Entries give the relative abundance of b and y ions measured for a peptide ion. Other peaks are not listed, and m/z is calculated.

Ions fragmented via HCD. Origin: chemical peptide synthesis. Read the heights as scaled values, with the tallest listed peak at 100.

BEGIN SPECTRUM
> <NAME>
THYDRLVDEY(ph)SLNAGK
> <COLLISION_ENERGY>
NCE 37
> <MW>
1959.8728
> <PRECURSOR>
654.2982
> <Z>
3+
147.113 (36) [y1+] 204.134 (67) [y2+] 239.114 (100) [b2+] 275.171 (52) [y3+] 337.156 (13) [b5++]
389.214 (31) [y4+] 393.698 (8) [b6++] 402.177 (13) [b3+] 443.233 (5) [b7++] 500.746 (12) [b8++]
502.298 (9) [y5+] 565.267 (14) [b9++] 589.330 (7) [y6+] 673.305 (9) [b5+] 686.782 (33) [b10++]
722.845 (10) [y12++] 730.298 (21) [b11++] 780.359 (9) [y13++] 786.389 (9) [b6+] 832.360 (10) [y7+]
843.862 (4) [b13++] 861.890 (44) [y14++] 885.458 (18) [b7+] 961.403 (8) [y8+] 1000.485 (12) [b8+]
1076.430 (14) [y9+] 1129.527 (5) [b9+] 1175.498 (5) [y10+]
END SPECTRUM

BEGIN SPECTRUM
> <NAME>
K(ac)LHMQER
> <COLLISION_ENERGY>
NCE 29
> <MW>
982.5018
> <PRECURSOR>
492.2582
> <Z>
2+
175.119 (27) [y1+] 284.197 (12) [b2+] 304.162 (6) [y2+] 350.663 (100) [y5++] 407.205 (16) [y6++]
421.256 (21) [b3+] 432.220 (20) [y3+] 552.296 (4) [b4+] 563.261 (52) [y4+] 680.355 (5) [b5+]
700.320 (80) [y5+] 809.397 (11) [b6+] 813.404 (16) [y6+]
END SPECTRUM

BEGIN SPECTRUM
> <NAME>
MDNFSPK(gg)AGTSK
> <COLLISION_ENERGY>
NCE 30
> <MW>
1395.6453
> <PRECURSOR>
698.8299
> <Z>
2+
147.113 (5) [y1+] 234.145 (5) [y2+] 247.075 (17) [b2+] 335.193 (3) [y3+] 361.118 (37) [b3+]
392.214 (13) [y4+] 401.725 (10) [y7++] 445.241 (7) [y8++] 463.251 (21) [y5+] 508.186 (7) [b4+]
518.775 (4) [y9++] 575.796 (4) [y10++] 595.218 (6) [b5+] 633.310 (5) [y11++] 705.389 (7) [y6+]
802.442 (100) [y7+] 889.474 (76) [y8+] 1036.542 (21) [y9+] 1150.585 (8) [y10+] 1265.612 (7) [y11+]
END SPECTRUM

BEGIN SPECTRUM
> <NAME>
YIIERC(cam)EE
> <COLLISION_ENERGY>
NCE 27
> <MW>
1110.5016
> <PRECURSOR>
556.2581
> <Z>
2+
148.060 (4) [y1+] 277.155 (25) [b2+] 390.239 (2) [b3+] 418.184 (5) [y6++] 437.134 (1) [y3+]
474.726 (1) [y7++] 593.235 (6) [y4+] 675.382 (1) [b5+] 722.277 (23) [y5+] 835.361 (100) [y6+]
948.445 (9) [y7+] 964.456 (3) [b7+]
END SPECTRUM

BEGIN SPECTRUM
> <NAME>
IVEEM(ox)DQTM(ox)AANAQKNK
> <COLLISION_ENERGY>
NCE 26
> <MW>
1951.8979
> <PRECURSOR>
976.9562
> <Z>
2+
261.156 (25) [y2+] 389.251 (25) [y3+] 702.389 (25) [y6+] 733.307 (50) [b6+] 806.359 (75) [y14++]
844.464 (25) [y8+] 870.880 (100) [y15++] 1092.547 (25) [y10+] 1220.605 (50) [y11+]
END SPECTRUM

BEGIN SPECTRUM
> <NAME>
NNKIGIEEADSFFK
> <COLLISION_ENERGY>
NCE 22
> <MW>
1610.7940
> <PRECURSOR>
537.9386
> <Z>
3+
147.113 (16) [y1+] 264.150 (3) [b5++] 264.644 (2) [y4++] 294.181 (20) [y2+] 320.692 (8) [b6++]
357.188 (50) [b3+] 357.676 (15) [y6++] 385.214 (23) [b7++] 422.198 (7) [y7++] 441.250 (13) [y3+]
449.735 (32) [b8++] 470.272 (32) [b4+] 485.254 (11) [b9++] 486.719 (14) [y8++] 527.294 (26) [b5+]
528.282 (40) [y4+] 542.767 (4) [b10++] 543.261 (11) [y9++] 571.772 (5) [y10++] 586.283 (4) [b11++]
628.314 (49) [y11++] 640.378 (76) [b6+] 643.309 (90) [y5+] 714.346 (100) [y6+] 749.383 (8) [y13++]
769.420 (48) [b7+] 843.388 (92) [y7+] 898.463 (22) [b8+] 972.431 (36) [y8+] 1142.536 (5) [y10+]
END SPECTRUM

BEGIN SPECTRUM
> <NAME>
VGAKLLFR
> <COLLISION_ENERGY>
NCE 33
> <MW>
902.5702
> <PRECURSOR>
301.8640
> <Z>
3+
157.097 (2) [b2+] 175.119 (49) [y1+] 322.187 (26) [y2+] 338.729 (4) [y5++] 374.247 (2) [y6++]
435.271 (70) [y3+] 548.355 (100) [y4+] 676.450 (19) [y5+]
END SPECTRUM

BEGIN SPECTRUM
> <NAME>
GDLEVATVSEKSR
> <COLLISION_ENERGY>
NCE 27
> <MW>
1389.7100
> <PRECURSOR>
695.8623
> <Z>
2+
175.119 (2) [y1+] 262.151 (5) [y2+] 286.140 (16) [b3+] 390.246 (7) [y3+] 415.182 (33) [b4+]
439.241 (5) [y8++] 488.775 (19) [y9++] 514.251 (19) [b5+] 519.289 (7) [y4+] 553.296 (15) [y10++]
585.288 (10) [b6+] 606.321 (33) [y5+] 609.838 (33) [y11++] 667.352 (2) [y12++] 686.336 (8) [b7+]
705.389 (21) [y6+] 806.437 (53) [y7+] 877.474 (100) [y8+] 976.542 (40) [y9+] 1105.585 (12) [y10+]
END SPECTRUM

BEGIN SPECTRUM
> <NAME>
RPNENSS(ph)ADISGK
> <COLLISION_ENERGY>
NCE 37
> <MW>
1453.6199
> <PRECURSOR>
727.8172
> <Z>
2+
147.113 (33) [y1+] 204.134 (68) [y2+] 254.161 (23) [b2+] 291.166 (100) [y3+] 368.204 (3) [b3+]
404.250 (38) [y4+] 497.247 (6) [b4+] 519.277 (8) [y5+] 590.314 (5) [y6+] 611.290 (20) [b5+]
698.322 (5) [b6+] 1051.384 (15) [b9+]
END SPECTRUM